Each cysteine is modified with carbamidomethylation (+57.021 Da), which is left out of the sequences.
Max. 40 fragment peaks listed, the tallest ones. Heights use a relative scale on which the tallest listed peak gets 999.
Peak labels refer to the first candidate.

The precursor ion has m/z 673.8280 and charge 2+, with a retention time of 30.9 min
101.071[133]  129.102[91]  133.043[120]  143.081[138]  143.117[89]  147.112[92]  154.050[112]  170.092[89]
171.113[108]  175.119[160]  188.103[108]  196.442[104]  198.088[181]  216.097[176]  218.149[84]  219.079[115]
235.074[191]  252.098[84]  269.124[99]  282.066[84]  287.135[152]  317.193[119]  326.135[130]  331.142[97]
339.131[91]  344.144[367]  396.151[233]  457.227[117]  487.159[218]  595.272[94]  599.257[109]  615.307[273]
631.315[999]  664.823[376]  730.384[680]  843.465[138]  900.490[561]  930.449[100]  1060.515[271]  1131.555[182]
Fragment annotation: 101.071 -> a1+, 133.043 -> imm. C(cam), 143.081 -> internal AA, 143.117 -> internal GL-CO, 171.113 -> internal GL, 175.119 -> y1+, 188.103 -> a2+, 198.088 -> b2-H2O+, 216.097 -> b2+, 269.124 -> b3-H2O+, 287.135 -> b3+, 317.193 -> y3+, 331.142 -> internal CGL, 487.159 -> b5-NH3+, 599.257 -> b6-H2O+, 631.315 -> y6+, 664.823 -> precursor-H2O++, 730.384 -> y7+, 843.465 -> y8+, 900.490 -> y9+, 1060.515 -> y10+, 1131.555 -> y11+
Suggested sequence: QSACGLVGQEAAR
Posterior probability: 0.99
PTMs: only the fixed ones
Elemental formula: C53H91N19O20S
Theoretical neutral mass: 1345.6408 Da
Share of listed intensity explained: 68%
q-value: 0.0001
Source protein: RuvB-like helicase (RUVBL1, A0A671W2D9)
Taxon: Sparus aurata
Observed mass: 1345.641 Da

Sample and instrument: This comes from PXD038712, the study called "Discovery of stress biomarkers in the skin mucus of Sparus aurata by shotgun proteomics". Origin (species): Sparus aurata. The protease used was trypsin. The peptides were measured on Q Exactive.